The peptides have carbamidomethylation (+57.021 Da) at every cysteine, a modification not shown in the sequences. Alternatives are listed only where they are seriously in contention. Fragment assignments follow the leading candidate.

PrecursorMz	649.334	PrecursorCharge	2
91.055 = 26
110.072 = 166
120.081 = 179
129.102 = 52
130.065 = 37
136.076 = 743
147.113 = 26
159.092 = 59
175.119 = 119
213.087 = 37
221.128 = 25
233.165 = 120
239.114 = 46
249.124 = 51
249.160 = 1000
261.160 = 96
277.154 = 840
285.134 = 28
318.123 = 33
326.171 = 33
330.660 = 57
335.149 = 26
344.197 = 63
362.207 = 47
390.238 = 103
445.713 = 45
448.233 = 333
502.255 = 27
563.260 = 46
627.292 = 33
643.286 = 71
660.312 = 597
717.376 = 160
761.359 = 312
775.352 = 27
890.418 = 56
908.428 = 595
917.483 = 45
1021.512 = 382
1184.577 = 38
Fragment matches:
| m/z | ion |
|---|---|
| 175.12 | y1 +R |
| 335.15 | y2 +C |
| 448.23 | y3 +L |
| 563.26 | y4 +D |
| 660.31 | y5 +P |
| 330.66 | y5^2 |
| 761.36 | y6 +T |
| 908.43 | y7 +F |
| 1021.51 | y8 +I |
| 1184.58 | y9 +Y |
| 277.15 | b2 +IY |
| 390.24 | b3 +I |
| 318.12 | y2-NH3 |
| 643.29 | y5-NH3 |
| 890.42 | y7-H2O |
| 445.71 | y7-H2O^2 |
| 502.26 | y8-H2O^2 |
| 249.16 | a2 |
| 213.09 | internal-PD |
| 221.13 | internal-FT-CO |
| 233.17 | internal-IF-CO |
| 249.12 | internal-FT |
| 261.16 | internal-IF |
| 326.17 | internal-PDL |
| 344.20 | internal-IFT-H2O |
| 362.21 | internal-IFT |
| 120.08 | imm F |
| 136.08 | imm Y |
Sequences that fit:
1. IYIFTPDLCR - very strong
Modified residues: only the fixed ones
Elemental formula: C60H92N14O16S
Matched intensity: 90%
Cleavages seen: 9 of 9
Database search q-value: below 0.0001
Protein's organism: Dicentrarchus labrax
Measured neutral mass: 1296.653 Da

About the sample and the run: The sample material stems from Dicentrarchus labrax. Experimental condition: material: liver; time: 85 days of feeding. Digestion: trypsin. Instrument: Q Exactive.